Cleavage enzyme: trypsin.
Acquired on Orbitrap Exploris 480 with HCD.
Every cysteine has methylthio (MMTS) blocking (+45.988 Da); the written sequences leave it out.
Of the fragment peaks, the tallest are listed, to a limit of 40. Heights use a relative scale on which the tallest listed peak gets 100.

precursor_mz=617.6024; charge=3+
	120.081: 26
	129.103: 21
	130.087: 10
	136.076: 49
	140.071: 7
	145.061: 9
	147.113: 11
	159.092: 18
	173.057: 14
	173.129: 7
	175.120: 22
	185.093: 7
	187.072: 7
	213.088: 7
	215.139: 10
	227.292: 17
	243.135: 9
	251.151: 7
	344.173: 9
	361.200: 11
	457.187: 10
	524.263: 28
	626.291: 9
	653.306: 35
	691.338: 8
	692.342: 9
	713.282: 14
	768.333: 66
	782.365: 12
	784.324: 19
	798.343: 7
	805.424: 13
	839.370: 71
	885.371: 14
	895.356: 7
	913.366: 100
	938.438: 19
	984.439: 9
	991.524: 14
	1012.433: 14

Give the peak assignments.
175.120 → y1 +R
361.200 → y2 +W
524.263 → y3 +Y
653.306 → y4 +E
768.333 → y5 +D
839.370 → y6 +A
938.438 → y7 +V
782.365 → y13^2
173.057 → b2 +DG
713.282 → b7
784.324 → b8 +A
913.366 → b9 +E
457.187 → b9^2
1012.433 → b10 +V
344.173 → y2-17
895.356 → b9-18
145.061 → a2
885.371 → a9
984.439 → a10
185.093 → internal-PD-28
187.072 → internal-DA
213.088 → internal-PD
136.076 → immonium Y
159.092 → immonium W

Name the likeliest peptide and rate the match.
DGDGRPDAEVADEYWR
ID confidence: 99%
Lower-ranked matches: none close

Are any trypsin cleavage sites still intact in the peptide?
There are none.

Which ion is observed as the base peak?
m/z 913.366, ion b9, the first 9 residues (DGDGRPDAE), charge 1+.

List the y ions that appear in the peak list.
y1, y2, y3, y4, y5, y6, y7 and y13.

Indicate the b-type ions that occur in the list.
b2, b7, b8, b9 and b10.